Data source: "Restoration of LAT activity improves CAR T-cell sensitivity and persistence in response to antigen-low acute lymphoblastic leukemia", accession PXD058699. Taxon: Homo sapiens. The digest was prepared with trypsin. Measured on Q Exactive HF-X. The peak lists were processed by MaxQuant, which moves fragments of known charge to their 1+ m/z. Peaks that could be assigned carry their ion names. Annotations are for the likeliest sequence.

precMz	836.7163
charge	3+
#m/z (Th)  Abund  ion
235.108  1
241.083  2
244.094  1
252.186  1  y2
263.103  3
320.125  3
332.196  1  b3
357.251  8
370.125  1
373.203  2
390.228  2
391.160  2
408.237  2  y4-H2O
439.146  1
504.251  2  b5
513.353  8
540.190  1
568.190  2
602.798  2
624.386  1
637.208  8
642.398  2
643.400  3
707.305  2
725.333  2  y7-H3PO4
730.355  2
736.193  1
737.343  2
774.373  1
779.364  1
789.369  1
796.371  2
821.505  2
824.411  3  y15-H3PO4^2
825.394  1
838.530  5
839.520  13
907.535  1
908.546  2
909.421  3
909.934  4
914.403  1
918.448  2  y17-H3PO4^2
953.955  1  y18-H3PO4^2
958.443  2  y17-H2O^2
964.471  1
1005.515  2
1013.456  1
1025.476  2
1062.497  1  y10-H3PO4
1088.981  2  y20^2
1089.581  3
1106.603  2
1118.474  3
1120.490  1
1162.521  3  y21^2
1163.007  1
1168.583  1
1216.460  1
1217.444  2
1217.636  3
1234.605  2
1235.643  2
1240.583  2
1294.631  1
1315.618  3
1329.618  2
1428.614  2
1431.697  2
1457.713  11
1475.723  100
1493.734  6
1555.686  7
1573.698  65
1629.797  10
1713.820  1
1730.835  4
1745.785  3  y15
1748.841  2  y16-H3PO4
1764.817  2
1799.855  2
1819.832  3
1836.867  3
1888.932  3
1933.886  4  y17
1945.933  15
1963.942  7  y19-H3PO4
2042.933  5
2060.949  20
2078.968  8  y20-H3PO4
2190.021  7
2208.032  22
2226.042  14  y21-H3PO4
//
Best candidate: AIFDGASTPTHHLSLHS(ph)DDSSTK(+4) (very weak, 35%) or AIFDGASTPTHHLSLHSDDS(ph)STK(+4) (very weak, 20%) or AIFDGASTPTHHLSLHSDDSS(ph)TK(+4) (very weak, 20%) or AIFDGASTPTHHLS(ph)LHSDDSSTK(+4) (very weak, 5%) or another sequence or form (very weak, 20%)
Positional isomers that this scan does not fully resolve.
From protein: Cerebral cavernous malformations 2 protein (CCM2, Q9BSQ5)
Observed mass: 2507.127 Da